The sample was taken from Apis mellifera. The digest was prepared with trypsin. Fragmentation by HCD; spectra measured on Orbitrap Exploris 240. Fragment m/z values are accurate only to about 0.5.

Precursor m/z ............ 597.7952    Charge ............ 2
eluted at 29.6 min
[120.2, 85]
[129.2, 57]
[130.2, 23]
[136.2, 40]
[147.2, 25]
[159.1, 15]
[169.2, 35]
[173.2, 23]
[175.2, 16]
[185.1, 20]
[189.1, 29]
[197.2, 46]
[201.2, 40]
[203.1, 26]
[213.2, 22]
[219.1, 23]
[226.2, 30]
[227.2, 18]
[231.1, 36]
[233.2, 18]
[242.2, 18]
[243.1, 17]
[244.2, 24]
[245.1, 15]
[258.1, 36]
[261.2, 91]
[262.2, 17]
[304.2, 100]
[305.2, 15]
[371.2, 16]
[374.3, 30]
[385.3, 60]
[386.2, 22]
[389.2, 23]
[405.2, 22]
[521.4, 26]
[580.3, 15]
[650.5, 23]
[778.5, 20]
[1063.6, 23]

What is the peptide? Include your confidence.
MGDIQEFINK - confident

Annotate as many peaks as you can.
304.2	b3
261.2	y2
120.2	F immonium
129.2	y1-H2O
374.3	y3
189.1	b2
521.4	y4
147.2	y1
244.2	y2-NH3
650.5	y5
1063.6	y9
389.2	a4
778.5	y6